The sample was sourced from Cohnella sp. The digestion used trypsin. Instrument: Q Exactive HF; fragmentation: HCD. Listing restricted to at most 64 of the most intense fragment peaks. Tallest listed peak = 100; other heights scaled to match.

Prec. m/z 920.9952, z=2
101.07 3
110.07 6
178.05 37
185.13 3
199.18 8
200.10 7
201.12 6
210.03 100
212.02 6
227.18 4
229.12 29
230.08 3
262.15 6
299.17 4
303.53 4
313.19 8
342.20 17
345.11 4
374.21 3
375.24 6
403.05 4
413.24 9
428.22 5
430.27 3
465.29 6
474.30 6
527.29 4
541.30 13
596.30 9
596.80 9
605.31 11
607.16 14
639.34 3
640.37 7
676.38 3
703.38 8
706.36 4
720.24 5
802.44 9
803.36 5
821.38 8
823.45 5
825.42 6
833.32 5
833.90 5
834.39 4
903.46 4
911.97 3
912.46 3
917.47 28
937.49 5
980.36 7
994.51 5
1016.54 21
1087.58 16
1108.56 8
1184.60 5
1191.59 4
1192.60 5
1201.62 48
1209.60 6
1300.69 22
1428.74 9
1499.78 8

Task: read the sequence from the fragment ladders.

The precursor, m/z 920.9952 with charge state 2+, has neutral mass 1839.976 Da.

With water plus a proton (19.018) as the starting point, the y ladder from the C-terminus reads:
y2 262.15: +243.13 = possibly D + K, or R + S (order not shown)
y3 375.24: +113.09 = L/I
y4 474.30: +99.06 = V
y6 703.38: +229.08 = possibly D + N (order not shown)
y7 802.44: +99.06 = V
y8 917.47: +115.03 = D
y9 1016.54: +99.07 = V
y10 1087.58: +71.04 = A
y11 1201.62: +114.04 = N
y12 1300.69: +99.07 = V
y13 1428.74: +128.05 = Q
y14 1499.78: +71.04 = A
From the final y ion to the full peptide (MH+): 341.20 = a gap of unknown composition

The b-ion series, read from the N-terminus, with a start of 1.007 (one proton):
b2 229.12: +228.11 = possibly D + L/I, or E + V, or M + P (order not shown)
b3 342.20: +113.08 = L/I
b4 413.24: +71.04 = A
b5 541.30: +128.06 = Q
b6 640.37: +99.07 = V

Sequence with mass gaps: [228.11 Da]LAQVNAVDV[229.08 Da]VL[243.13 Da]. Mass does not tell L from I, so L stands for either.

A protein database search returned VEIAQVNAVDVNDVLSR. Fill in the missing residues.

Gap 228.11 -> VE (228.111)
Gap 229.08 -> ND (229.070)
Gap 243.13 -> SR (243.133)
Peptide mass: 1839.969 Da (calculated).

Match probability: 0.99
Identified fragments: {"immonium Q": 101.07, "internal-IA": 185.13, "internal-AQ": 200.10, "a2": 201.12, "b2": 229.12, "internal-ND": 230.08, "y2": 262.15, "internal-AQV": 299.17, "internal-IAQ": 313.19, "b3": 342.20, "y3": 375.24, "b4": 413.24, "internal-VDVN": 428.22, "y4": 474.30, "b5": 541.30, "b6": 640.37, "y6": 703.38, "y13-NH3++": 706.36, "y7": 802.44, "y8": 917.47, "y9": 1016.54, "y10": 1087.58, "y11-NH3": 1184.60, "y11": 1201.62, "y12": 1300.69, "y13": 1428.74, "y14": 1499.78}